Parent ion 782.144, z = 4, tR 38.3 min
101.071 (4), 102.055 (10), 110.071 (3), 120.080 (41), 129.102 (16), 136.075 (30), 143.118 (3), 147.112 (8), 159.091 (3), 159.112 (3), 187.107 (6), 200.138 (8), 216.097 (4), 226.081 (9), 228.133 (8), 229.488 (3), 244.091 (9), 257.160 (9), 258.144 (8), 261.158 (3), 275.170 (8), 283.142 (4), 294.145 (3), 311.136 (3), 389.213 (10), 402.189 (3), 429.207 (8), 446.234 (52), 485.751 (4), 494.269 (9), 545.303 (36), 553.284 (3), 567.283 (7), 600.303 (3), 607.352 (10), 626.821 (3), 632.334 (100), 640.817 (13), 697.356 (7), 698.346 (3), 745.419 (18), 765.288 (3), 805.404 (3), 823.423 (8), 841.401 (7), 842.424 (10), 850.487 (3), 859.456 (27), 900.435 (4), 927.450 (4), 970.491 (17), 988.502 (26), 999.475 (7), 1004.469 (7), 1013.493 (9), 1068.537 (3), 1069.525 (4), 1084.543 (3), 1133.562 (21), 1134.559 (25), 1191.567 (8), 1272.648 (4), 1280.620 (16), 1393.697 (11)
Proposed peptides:
* KDIHITDFYFLNTSGTGGGIENLSVGNQK [0.99]
Modifications: none
Molecular formula: C138H213N37O46
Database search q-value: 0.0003
Protein's organism: Vibrio cholerae
Peak assignments:
101.071 4 immonium Q
102.055 10 immonium E
110.071 3 immonium H
120.080 41 immonium F
129.102 16 y1-H2O
136.075 30 immonium Y
143.118 3 ?
147.112 8 y1
159.091 3 ?
159.112 3 internal-SV-CO
187.107 6 internal-SV
200.138 8 internal-LN-CO
216.097 4 internal-NT
226.081 9 internal-EN-H2O
228.133 8 internal-LN
229.488 3 ?
244.091 9 internal-EN
257.160 9 y2-H2O
258.144 8 y2-NH3
261.158 3 internal-FL
275.170 8 y2
283.142 4 internal-FY-CO
294.145 3 ?
311.136 3 internal-FY
389.213 10 y3
402.189 3 ?
429.207 8 y4-NH3
446.234 52 y4
485.751 4 b8 2+
494.269 9 b4
545.303 36 y5
553.284 3 ?
567.283 7 b9 2+
600.303 3 ?
607.352 10 b5
626.821 3 ?
632.334 100 y6
640.817 13 b10 2+
697.356 7 b11 2+
698.346 3 ?
745.419 18 y7
765.288 3 ?
805.404 3 ?
823.423 8 b7
841.401 7 ?
842.424 10 y8-NH3
850.487 3 ?
859.456 27 y8
900.435 4 ?
927.450 4 b16 2+
970.491 17 b8
988.502 26 y9
999.475 7 ?
1004.469 7 b19-NH3 2+
1013.493 9 ?
1068.537 3 ?
1069.525 4 b20 2+
1084.543 3 ?
1133.562 21 b9
1134.559 25 b9 isotope
1191.567 8 ?
1272.648 4 y13
1280.620 16 b10
1393.697 11 b11

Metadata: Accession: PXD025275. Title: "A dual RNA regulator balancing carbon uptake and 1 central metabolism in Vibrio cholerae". The origin of the sample is Vibrio cholerae O1 biovar El Tor str. N16961. The sample: material: cell lysate immunoprecipitate; genotype: wild type with empty vector control; treatment: anti-FLAG pull-down; medium: LB; time: mid-log phase. The digestion used trypsin. Setup: Q Exactive Plus, HCD.